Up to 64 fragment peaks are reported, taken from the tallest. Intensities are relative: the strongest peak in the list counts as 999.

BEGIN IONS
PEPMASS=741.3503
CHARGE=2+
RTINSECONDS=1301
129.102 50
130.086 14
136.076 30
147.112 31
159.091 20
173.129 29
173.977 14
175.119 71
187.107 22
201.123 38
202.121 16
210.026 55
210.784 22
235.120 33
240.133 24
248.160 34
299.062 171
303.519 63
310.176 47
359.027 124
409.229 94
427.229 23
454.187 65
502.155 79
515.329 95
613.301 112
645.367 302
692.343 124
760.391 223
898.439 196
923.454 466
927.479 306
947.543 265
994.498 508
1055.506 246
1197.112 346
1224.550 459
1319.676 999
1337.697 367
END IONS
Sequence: VSADDAYDGALASAR
Confidence in the match: 0.99
Mods: none
Molecular formula: C61H96N18O25
Calculated monoisotopic mass: 1480.6794 Da
Mass error: +4.5 ppm
Cleavages seen: 7 of 14
From protein: Protein kinase domain-containing protein (CHLRE_17g734250v5, A0A2K3CR86)
Position in protein: 986-1000
Residues whose order the peaks leave open: V1-S2, G9-A14
Identified fragments:
136.08	imm. Y
175.12	y1
187.11	b2
240.13	b3-H2O
645.37	y7
760.39	y8
923.45	y9
994.50	y10
1224.55	y12

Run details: Organism of origin: Chlamydomonas reinhardtii. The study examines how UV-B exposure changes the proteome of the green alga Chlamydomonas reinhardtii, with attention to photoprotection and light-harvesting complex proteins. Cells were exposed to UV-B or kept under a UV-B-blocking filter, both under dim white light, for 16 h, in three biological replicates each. The sample: material: cells, membrane-enriched pellet; treatment: UV-B; time: 16 h; medium: High Salt Medium. The digestion used trypsin. The measurements were made on Q Exactive HF.